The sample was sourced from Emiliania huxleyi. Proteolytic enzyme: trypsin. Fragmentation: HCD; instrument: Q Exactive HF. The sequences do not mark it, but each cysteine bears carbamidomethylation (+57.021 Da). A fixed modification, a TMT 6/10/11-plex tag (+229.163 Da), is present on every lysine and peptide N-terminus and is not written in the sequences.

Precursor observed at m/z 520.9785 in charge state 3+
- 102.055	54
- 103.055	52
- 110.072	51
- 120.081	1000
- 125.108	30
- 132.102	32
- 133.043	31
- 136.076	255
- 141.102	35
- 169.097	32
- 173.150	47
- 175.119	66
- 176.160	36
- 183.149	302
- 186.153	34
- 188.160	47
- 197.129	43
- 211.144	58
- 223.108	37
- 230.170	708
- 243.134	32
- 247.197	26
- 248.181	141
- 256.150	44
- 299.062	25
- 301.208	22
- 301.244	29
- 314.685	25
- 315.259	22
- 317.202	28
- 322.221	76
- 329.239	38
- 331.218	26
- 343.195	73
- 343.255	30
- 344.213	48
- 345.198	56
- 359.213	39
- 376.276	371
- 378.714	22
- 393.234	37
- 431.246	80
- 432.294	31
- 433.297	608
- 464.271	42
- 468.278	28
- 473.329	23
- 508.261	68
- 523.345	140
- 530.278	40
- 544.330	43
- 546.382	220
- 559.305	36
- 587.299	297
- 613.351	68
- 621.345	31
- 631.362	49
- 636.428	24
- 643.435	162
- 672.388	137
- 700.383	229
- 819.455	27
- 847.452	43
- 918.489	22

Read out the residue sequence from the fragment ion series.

Charge 3+ and m/z 520.9785 put the neutral mass of the precursor at 1559.914 Da.

With water plus a proton (19.018) as the starting point, the y ladder from the C-terminus reads:
y1 376.276: +357.258 = K(+229.16)
y2 433.297: +57.021 = G
y3 546.382: +113.085 = L/I
y4 643.435: +97.053 = P
MH+ minus the last y ion: 917.49 = unidentified residues

Reading from the N-terminal end, the b series starts at a proton (1.007):
b1 359.213: +358.206 = E with the terminal +229.16
b(n) 530.278: +171.065 = a gap that may be G + N (this step gives no order)
b(n) 587.299: +57.021 = G
b(n) 700.383: +113.084 = L/I
b(n) 847.452: +147.069 = F
b(n) 918.489: +71.037 = A

Result: E[gap 171.065]GLFAPLGK, incomplete where a mass is shown. I and L are not distinguished.

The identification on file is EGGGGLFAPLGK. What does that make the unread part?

GGG accounts for the 171.065 gap (calc. 171.064).
Total: 1559.908 Da calculated, 1559.914 Da from the precursor.

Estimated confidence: 0.99
Annotation: y1 at 376.276; y2 at 433.297; y3 at 546.382; y4 at 643.435; y4²⁺ at 322.221; b1 at 359.213; b4 at 530.278; b5 at 587.299; b6 at 700.383; b7 at 847.452; b8 at 918.489; a1 at 331.218; a5 at 559.305; a6 at 672.388; a7 at 819.455; AP-CO internal at 141.102; AP internal at 169.097; PL-CO internal at 183.149; PL internal at 211.144; imm E at 102.055; imm F at 120.081; tag ion at 230.170